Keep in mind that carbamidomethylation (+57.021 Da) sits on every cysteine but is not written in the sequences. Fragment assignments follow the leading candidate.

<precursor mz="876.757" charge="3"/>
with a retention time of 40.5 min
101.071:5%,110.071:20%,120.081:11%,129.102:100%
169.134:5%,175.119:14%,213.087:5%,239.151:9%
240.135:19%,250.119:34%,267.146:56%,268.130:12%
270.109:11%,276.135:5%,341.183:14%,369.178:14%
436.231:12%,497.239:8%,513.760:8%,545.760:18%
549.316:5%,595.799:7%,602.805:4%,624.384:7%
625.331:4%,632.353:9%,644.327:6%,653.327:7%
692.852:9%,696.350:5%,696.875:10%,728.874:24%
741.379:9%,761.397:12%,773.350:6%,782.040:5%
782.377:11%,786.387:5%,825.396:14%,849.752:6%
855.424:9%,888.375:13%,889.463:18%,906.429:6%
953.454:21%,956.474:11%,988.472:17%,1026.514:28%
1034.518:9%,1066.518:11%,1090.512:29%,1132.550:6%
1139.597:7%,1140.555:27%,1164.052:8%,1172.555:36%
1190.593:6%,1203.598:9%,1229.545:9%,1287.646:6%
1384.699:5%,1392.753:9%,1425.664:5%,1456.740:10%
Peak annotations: y1 at 175.119, y4 at 436.231, y5 at 549.316, y6 at 696.350, y7 at 825.396, y8 at 953.454, y9 at 1090.512, y9^2 at 545.760, y10 at 1203.598, y13 at 1456.740, y13^2 at 728.874, y14^2 at 786.387, y17^2 at 988.472, y19^2 at 1066.518, y21^2 at 1172.555, y21^3 at 782.040, b4 at 497.239, b6 at 653.327, b11 at 1229.545, b13 at 1425.664, y6-CH4SO at 632.353, y7-CH4SO at 761.397, y9-CH4SO at 1026.514, y9-CH4SO^2 at 513.760, y10-CH4SO at 1139.597, y13-CH4SO^2 at 696.875, y16-NH3^2 at 906.429, y17-CH4SO^2 at 956.474, y19-CH4SO^2 at 1034.518, y21-CH4SO^2 at 1140.555, y21-NH3^2 at 1164.052, b2-H2O at 267.146, b2-NH3 at 268.130, a6 at 625.331, precursor-CH4SO^3 at 855.424, int PD at 213.087, int PDG at 270.109, int FQ at 276.135, int KPD at 341.183, int PDGV at 369.178, immonium Q at 101.071, immonium H at 110.071, immonium F at 120.081, y21^3 13C at 782.377
What it could be:
1. (+27.99)-QKPDGVFQEDGPVIHQEM(+15.99)IGGFR: 0.90
PTMs: formylation on the N-terminus and oxidation on M18
Molecular formula: C115H174N32O37S
Calculated mass: 2627.2438 Da
Measured neutral mass: 2627.249 Da

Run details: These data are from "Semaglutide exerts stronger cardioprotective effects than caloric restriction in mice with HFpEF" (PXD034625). The sample analysed here came from Mus musculus. Enzymatic digestion was performed using trypsin. The fragmentation method was HCD.